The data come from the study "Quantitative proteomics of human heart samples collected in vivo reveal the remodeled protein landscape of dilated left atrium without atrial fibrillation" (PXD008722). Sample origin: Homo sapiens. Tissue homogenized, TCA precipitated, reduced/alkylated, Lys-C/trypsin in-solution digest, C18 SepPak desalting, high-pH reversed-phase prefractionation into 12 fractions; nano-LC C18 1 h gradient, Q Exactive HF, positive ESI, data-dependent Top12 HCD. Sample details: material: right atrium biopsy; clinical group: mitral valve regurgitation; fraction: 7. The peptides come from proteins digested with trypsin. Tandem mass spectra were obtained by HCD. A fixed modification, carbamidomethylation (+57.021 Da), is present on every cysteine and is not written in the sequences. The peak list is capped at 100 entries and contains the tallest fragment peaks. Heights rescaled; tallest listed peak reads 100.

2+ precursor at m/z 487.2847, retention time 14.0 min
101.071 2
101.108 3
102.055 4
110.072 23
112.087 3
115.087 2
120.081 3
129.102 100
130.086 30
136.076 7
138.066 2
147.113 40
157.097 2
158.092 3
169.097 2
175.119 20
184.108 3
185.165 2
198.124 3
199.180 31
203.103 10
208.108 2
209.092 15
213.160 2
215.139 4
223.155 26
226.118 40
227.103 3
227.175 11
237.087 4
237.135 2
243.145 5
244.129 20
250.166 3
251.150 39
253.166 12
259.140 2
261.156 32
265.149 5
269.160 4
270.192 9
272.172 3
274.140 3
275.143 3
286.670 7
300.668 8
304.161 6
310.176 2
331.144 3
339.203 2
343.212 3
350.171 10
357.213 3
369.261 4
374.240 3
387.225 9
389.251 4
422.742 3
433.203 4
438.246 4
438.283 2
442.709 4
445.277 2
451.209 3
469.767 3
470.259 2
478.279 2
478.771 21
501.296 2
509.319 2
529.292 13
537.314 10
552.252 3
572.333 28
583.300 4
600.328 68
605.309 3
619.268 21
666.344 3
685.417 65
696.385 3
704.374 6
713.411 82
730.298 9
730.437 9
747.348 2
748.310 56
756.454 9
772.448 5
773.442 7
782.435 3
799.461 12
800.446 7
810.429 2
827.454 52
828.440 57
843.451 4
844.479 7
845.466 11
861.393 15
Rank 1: IRVCALNK - firm, 99%
Mods: only the fixed ones
Chemical formula: C41H76N14O11S
Precursor error: +1.0 ppm
Matched intensity: 52%
From protein: Titin (TTN, Q8WZ42)
Location: 24920-24927
Observed mass: 972.555 Da
Stretches of unproven order: I1-R2
Assignments: 129.102 y1-H2O, 713.411 b6, 600.328 b5, 685.417 a6, 827.454 b7, 147.113 y1, 261.156 y2, 130.086 y1-NH3, 572.333 a5, 478.771 precursor-NH3++, 244.129 y2-NH3, 529.292 b4, 799.461 a7, 253.166 b2-NH3, 270.192 b2, 300.668 b5++, 704.374 y6, 243.145 y2-H2O, 265.149 b4++, 843.451 y7-NH3, 369.261 b3, 583.300 b5-NH3, 374.240 y3, 357.213 b6++, 331.144 internal-VCA, 696.385 b6-NH3, 112.087 immonium R-NH3, 605.309 y5, 101.108 immonium K, 810.429 b7-NH3, 478.279 precursor-H2O++, 501.296 a4, 445.277 y4